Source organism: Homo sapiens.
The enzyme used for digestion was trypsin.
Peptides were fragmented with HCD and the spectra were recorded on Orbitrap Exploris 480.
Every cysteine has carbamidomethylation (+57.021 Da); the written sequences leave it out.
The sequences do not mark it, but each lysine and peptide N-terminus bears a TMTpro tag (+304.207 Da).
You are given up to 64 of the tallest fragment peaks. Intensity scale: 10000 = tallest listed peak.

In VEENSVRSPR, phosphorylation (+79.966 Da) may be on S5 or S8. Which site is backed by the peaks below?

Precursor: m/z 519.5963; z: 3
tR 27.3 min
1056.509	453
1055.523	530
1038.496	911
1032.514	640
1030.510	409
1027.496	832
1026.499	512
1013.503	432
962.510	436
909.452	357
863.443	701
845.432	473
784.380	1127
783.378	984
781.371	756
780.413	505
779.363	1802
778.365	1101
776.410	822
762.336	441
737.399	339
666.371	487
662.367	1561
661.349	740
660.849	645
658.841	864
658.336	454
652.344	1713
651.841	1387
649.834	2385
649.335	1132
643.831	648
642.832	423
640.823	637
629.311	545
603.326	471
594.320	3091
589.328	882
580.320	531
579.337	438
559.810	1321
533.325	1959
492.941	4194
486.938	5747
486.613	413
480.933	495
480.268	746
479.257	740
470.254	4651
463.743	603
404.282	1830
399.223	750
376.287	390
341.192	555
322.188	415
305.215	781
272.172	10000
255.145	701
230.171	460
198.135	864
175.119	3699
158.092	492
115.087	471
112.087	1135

The modified residue is S8: VEENSVRS(ph)PR. Modification at S8 explains b7^2 at 559.810, b5 at 863.443 and b6 at 962.510; modification at S5 does not.

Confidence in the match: 99%
Fragment ions: y1 +R at 175.119 | y2 +P at 272.172 | y6 at 781.371 | b1 +V at 404.282 | b2 +E at 533.325 | b3 +E at 662.367 | b4 +N at 776.410 | b5 +S at 863.443 | b6 +V at 962.510 | b7^2 +R at 559.810 | y1-17 at 158.092 | y2-17 at 255.145 | y3-98 at 341.192 | y7-98^2 at 399.223 | y8-98^2 at 463.743 | y9-98 at 1055.523 | b5-18 at 845.432 | b8-98^2 at 594.320 | a1 at 376.287 | parent-98^3 at 486.938 | R-17 immonium at 112.087 | intact tag at 305.215